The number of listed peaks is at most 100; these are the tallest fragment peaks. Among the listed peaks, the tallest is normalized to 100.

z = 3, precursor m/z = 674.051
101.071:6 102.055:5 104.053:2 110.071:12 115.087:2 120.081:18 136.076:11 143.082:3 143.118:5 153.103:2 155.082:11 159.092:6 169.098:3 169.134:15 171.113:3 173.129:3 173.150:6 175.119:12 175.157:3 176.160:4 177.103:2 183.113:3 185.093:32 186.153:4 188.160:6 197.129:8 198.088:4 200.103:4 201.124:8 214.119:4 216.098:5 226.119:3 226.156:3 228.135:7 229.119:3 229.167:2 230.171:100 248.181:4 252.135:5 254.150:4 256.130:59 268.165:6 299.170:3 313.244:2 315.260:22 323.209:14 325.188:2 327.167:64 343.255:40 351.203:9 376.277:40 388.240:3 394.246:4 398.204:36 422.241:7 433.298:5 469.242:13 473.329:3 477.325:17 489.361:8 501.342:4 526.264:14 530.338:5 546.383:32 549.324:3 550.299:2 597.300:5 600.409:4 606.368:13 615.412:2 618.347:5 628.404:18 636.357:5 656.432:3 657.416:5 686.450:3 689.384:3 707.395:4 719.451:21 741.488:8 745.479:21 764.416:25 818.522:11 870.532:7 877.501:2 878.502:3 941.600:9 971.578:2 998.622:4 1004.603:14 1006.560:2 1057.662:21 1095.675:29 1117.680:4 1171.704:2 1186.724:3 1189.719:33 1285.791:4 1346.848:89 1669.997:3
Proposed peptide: [+42.0106]-AAAAAAGAASGLPGPVAQGLK[+229.1629] (prob. 99%)
Cleavages seen: 14 of 20 | Protein match: Importin-9 (IPO9, Q96P70) | Location: 2-22 | Taxon: Homo sapiens | Measured neutral mass: 2019.131 Da
Matched peaks: {"101.071": "imm. Q", "185.093": "b2", "198.088": "ASG-H2O internal", "200.103": "AAG internal", "214.119": "AAA internal", "216.098": "ASG internal", "228.135": "a3", "230.171": "intact tag", "252.135": "PGP internal", "254.150": "GPV internal", "256.130": "b3", "268.165": "GLP internal", "299.170": "a4", "325.188": "GLPG internal", "327.167": "b4", "351.203": "PGPV internal", "376.277": "y1", "398.204": "b5", "422.241": "PGPVA internal", "469.242": "b6", "489.361": "y2", "526.264": "b7", "546.383": "y3", "550.299": "PGPVAQ internal", "597.300": "b8", "656.432": "y4-H2O", "657.416": "y4-NH3", "745.479": "y5", "941.600": "y7", "998.622": "y8", "1095.675": "y9"}

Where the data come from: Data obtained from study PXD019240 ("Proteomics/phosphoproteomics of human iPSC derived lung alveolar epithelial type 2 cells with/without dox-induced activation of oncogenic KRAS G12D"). In terms of species, the sample is from Homo sapiens. Sample conditions: strain: iPSC line with NKX2-1 GFP and SFTPC tdTomato reporters; material: iPSC-derived alveolar epithelial type 2 cells; genotype: doxycycline-inducible KRAS G12D in AAVS1; extract: whole proteome; tmt mix: doxycycline vs vehicle. Enzyme used for proteolysis: trypsin. What were the spectra measured on? Q Exactive HF-X. Where isotope peaks gave a fragment's charge, it was converted to its singly charged m/z.